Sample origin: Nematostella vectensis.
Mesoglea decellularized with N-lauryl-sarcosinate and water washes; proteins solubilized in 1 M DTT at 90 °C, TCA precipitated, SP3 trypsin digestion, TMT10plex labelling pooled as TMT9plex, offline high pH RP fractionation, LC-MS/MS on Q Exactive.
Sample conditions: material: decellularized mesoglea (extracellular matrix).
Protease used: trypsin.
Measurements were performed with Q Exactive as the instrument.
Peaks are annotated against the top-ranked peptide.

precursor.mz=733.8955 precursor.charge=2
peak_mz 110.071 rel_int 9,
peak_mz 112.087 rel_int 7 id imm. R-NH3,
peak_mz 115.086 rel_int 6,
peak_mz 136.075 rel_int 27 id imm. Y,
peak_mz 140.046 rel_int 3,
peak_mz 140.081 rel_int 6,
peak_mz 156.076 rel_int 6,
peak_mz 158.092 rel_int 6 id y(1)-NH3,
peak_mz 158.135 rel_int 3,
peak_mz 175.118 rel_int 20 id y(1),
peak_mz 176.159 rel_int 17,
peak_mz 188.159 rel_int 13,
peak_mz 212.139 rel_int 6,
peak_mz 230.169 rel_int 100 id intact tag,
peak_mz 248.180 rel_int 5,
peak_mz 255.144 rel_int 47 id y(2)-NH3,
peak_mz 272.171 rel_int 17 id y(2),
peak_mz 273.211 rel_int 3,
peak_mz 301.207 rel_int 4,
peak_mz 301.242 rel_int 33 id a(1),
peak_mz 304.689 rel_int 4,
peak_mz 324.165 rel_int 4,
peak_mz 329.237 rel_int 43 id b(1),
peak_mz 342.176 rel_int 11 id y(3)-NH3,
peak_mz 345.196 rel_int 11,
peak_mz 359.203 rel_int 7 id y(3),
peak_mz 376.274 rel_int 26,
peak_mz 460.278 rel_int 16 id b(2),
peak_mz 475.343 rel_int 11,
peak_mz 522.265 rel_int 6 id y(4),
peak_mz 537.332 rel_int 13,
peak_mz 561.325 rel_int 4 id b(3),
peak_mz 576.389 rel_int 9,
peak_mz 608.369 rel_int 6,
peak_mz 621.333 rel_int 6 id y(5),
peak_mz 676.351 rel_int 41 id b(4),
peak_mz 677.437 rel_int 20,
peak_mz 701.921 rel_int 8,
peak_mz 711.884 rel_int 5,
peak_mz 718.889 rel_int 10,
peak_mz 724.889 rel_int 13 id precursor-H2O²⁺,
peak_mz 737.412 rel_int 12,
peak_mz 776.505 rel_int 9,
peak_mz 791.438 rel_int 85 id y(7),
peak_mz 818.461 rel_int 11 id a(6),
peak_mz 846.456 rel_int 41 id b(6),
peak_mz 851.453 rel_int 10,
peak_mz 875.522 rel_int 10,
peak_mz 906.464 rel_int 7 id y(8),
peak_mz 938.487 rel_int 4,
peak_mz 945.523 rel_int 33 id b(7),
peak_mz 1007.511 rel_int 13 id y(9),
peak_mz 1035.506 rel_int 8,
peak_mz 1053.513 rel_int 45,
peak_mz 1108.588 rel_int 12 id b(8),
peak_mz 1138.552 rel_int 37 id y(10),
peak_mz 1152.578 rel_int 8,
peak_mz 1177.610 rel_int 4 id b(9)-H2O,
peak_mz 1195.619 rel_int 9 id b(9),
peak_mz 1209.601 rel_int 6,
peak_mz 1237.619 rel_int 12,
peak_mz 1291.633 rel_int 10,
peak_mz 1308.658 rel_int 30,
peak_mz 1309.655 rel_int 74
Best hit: (+229.16)-VMTDGIVYSPR
Match confidence: 99%
Competing matches: n/a
Mods: a TMT 6/10/11-plex tag on the N-terminus
Chemical formula: C62[13C]4H108N15[15N]O19S
Calculated monoisotopic mass: 1465.7802 Da
Error: -2.6 ppm
Bond coverage: 9 of 10
Protein: Nck-associated protein 1 homolog (napA, A7RU46)
Residues: 800-810
Observed mass: 1465.776 Da
Stretches of unproven order: G5-I6